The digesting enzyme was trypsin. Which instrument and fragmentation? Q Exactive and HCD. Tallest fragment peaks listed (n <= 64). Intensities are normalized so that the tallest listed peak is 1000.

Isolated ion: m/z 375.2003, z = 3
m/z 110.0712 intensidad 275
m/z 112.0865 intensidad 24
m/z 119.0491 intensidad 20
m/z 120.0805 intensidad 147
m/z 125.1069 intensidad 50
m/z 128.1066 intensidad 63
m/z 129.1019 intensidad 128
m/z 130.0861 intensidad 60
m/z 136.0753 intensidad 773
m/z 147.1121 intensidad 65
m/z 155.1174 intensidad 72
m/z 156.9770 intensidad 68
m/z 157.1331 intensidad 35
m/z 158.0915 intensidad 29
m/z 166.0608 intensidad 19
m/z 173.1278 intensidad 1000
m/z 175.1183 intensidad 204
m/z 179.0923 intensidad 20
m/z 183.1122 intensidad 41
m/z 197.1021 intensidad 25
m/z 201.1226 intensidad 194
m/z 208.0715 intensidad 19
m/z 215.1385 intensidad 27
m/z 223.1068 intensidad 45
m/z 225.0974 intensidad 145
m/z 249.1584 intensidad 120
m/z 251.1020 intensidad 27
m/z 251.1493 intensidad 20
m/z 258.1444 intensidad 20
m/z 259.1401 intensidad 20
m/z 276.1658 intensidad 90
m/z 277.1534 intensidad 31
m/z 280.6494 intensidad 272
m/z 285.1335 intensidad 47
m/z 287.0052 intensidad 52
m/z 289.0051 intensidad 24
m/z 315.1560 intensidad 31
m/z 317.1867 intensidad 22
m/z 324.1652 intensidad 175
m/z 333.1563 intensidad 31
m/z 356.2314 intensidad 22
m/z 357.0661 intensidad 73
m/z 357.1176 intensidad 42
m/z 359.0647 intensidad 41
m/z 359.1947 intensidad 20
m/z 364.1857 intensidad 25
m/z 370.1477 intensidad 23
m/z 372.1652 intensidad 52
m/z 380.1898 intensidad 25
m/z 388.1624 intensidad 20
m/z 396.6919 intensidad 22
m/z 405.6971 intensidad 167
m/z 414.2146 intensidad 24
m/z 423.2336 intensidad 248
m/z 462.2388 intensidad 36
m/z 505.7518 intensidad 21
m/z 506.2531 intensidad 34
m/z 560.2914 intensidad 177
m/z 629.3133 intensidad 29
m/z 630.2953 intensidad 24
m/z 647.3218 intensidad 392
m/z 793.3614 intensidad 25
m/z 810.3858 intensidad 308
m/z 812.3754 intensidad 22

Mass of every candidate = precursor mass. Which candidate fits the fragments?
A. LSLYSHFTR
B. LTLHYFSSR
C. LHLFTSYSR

Result: A, LSLYSHFTR. Matched b and y ions stand at 12 for A, 3 for B and 3 for C.

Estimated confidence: secure, 99%
Peak assignments: 175.1183: y1, 276.1658: y2, 423.2336: y3, 560.2914: y4, 280.6494: y4^2, 647.3218: y5, 324.1652: y5^2, 810.3858: y6, 405.6971: y6^2, 462.2388: y7^2, 505.7518: y8^2, 201.1226: b2, 158.0915: y1-NH3, 259.1401: y2-NH3, 629.3133: y5-H2O, 630.2953: y5-NH3, 793.3614: y6-NH3, 396.6919: y6-H2O^2, 183.1122: b2-H2O, 173.1278: a2, 197.1021: SH-CO internal, 223.1068: YS-CO internal, 225.0974: SH internal, 249.1584: LY-CO internal, 251.1020: YS internal, 277.1534: LY internal, 285.1335: HF internal, 364.1857: SLY internal, 370.1477: YSH-H2O internal, 372.1652: SHF internal, 388.1624: YSH internal, 110.0712: H immonium, 112.0865: R-NH3 immonium, 120.0805: F immonium, 136.0753: Y immonium